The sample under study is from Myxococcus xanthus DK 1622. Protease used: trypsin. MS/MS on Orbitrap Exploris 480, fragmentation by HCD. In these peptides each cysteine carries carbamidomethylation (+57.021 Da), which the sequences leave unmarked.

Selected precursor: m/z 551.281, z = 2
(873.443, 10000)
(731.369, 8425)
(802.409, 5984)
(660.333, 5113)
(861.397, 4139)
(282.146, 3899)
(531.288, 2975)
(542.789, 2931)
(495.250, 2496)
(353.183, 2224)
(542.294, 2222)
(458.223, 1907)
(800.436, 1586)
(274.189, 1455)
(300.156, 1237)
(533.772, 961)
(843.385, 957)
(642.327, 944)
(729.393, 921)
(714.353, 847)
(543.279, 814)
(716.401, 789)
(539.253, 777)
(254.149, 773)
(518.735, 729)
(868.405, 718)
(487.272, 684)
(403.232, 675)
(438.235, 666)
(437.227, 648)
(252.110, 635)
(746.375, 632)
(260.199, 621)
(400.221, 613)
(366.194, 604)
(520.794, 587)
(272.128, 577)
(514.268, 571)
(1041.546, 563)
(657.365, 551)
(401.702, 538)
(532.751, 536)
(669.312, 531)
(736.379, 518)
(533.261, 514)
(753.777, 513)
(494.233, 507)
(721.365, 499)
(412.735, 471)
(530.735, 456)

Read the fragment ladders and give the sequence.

Precursor neutral mass is 1100.547 Da (m/z 551.281, charge state 2+).

Start at 19.018 (water plus a proton) and follow the y series from the C-terminus:
y2 274.189: +255.171 = a gap that could be R + V
y3 403.232: +129.043 = E
y4 531.288: +128.056 = Q
y5 660.333: +129.045 = E
y6 731.369: +71.036 = A
y7 802.409: +71.040 = A
y8 873.443: +71.034 = A
End of the y ladder to MH+: 228.11 = a gap that could be D + L/I, or E + V, or M + P

These steps get as far as <gap 228.11>AAAEQE<gap 255.171>, leaving the gaps open.

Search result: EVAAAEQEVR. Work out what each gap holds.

EV accounts for the 228.11 gap (calc. 228.111).
VR accounts for the 255.171 gap (calc. 255.170).
Whole peptide: calculated 1100.546 Da, measured 1100.547.

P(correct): 99%
Peak annotations:
274.189 → y2+
403.232 → y3+
531.288 → y4+
660.333 → y5+
731.369 → y6+
366.194 → y6++
802.409 → y7+
401.702 → y7++
873.443 → y8+
437.227 → y8++
300.156 → b3+
514.268 → y4-NH3+
642.327 → y5-H2O+
714.353 → y6-NH3+
282.146 → b3-H2O+
353.183 → b4-H2O+